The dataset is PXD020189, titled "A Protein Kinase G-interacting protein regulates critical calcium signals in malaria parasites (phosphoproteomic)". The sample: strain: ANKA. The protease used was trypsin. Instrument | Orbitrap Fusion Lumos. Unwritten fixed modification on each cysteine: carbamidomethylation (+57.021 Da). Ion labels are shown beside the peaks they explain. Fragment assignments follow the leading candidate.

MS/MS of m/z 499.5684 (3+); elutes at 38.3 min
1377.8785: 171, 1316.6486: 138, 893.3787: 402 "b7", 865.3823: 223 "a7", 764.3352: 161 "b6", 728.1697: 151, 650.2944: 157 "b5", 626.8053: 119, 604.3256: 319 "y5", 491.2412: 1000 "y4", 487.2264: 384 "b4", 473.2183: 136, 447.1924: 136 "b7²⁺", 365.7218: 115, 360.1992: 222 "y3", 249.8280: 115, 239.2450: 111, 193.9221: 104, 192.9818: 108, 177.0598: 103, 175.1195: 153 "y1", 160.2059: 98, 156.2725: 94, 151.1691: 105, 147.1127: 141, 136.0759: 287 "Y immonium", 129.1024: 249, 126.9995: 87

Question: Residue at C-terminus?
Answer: Residue: arginine (R).

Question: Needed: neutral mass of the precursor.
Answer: First m/z − 1.00728, then × 3: 1495.683 Da.

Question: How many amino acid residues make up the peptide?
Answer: The peptide has 12 residues.

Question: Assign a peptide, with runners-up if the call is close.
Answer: SRNEYNEIMNAR
Assignment confidence: 0.99